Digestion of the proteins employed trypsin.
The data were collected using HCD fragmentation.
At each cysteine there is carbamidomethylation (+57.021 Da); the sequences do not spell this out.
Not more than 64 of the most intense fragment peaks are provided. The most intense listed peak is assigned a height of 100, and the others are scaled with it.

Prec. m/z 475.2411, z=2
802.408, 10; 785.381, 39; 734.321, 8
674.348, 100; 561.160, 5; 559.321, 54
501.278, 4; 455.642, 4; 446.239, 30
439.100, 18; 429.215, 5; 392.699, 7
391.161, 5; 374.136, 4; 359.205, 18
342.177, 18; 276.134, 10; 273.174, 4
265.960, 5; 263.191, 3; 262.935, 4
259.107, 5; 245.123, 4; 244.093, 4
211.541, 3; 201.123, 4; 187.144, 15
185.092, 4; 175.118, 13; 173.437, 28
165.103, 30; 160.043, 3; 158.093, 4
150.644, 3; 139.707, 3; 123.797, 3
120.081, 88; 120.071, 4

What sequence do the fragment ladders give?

The precursor, m/z 475.2411 with charge state 2+, has neutral mass 948.468 Da.

y fragments, read from the C-terminus, starting with one water and one proton (19.018):
y1 175.118: +156.100 = R
y3 359.205: +184.087 = a gap, perhaps P + S
y4 446.239: +87.034 = S
y5 559.321: +113.082 = L/I
y6 674.348: +115.027 = D
y7 802.408: +128.060 = Q
The last y ion falls 147.07 short of MH+, which corresponds to F

We read the b series from the N-terminus, starting from a proton (1.007):
b2 276.134: +275.127 = a gap, perhaps F + Q, or K + M(+15.99)
b3 391.161: +115.027 = D

Partial sequence: FQDLS[184.087]R. Read L as L or I.

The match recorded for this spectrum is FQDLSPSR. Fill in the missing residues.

184.087: PS, 184.085 by calculation
The peptide's calculated mass is 948.466 Da.

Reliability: 99%
Assignments:
m/z 175.118: y1
m/z 359.205: y3
m/z 446.239: y4
m/z 559.321: y5
m/z 674.348: y6
m/z 802.408: y7
m/z 276.134: b2
m/z 391.161: b3
m/z 158.093: y1-NH3
m/z 245.123: y2-NH3
m/z 342.177: y3-NH3
m/z 429.215: y4-NH3
m/z 785.381: y7-NH3
m/z 392.699: y7-H2O^2
m/z 259.107: b2-NH3
m/z 374.136: b3-NH3
m/z 185.092: SP internal
m/z 201.123: LS internal
m/z 244.093: QD internal
m/z 120.081: Imm-F